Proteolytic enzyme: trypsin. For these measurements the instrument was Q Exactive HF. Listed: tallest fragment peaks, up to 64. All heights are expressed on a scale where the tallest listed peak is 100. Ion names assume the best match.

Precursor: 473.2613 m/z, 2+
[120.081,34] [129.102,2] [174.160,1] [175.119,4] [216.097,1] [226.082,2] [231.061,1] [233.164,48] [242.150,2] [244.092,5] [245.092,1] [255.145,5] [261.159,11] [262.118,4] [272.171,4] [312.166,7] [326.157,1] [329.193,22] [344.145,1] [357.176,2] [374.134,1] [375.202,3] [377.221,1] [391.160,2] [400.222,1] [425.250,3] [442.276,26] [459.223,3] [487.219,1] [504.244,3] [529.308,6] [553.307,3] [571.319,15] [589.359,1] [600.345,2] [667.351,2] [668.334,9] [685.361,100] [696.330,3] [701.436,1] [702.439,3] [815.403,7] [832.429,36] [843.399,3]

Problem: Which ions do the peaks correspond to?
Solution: y1 +R = 175.119 | y2 +P = 272.171 | y3 +G = 329.193 | y4 +L = 442.276 | y5 +E = 571.319 | y6 +N = 685.361 | y7 +F = 832.429 | b2 +LF = 261.159 | b3 +N = 375.202 | b4 +E = 504.244 | y2-NH3 = 255.145 | y3-NH3 = 312.166 | y4-NH3 = 425.250 | y5-H2O = 553.307 | y6-H2O = 667.351 | y6-NH3 = 668.334 | y7-NH3 = 815.403 | b4-NH3 = 487.219 | a2 = 233.164 | internal-NE-CO = 216.097 | internal-NE-H2O = 226.082 | internal-NE = 244.092 | internal-FN = 262.118 | internal-NEL = 357.176 | internal-FNE = 391.160 | F immonium = 120.081

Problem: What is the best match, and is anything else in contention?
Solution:
1. LFNELGPR, very strong, 99%

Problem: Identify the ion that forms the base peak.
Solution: Assignment for m/z 685.361: y6, i.e. the last 6 residues (NELGPR), charge 1+.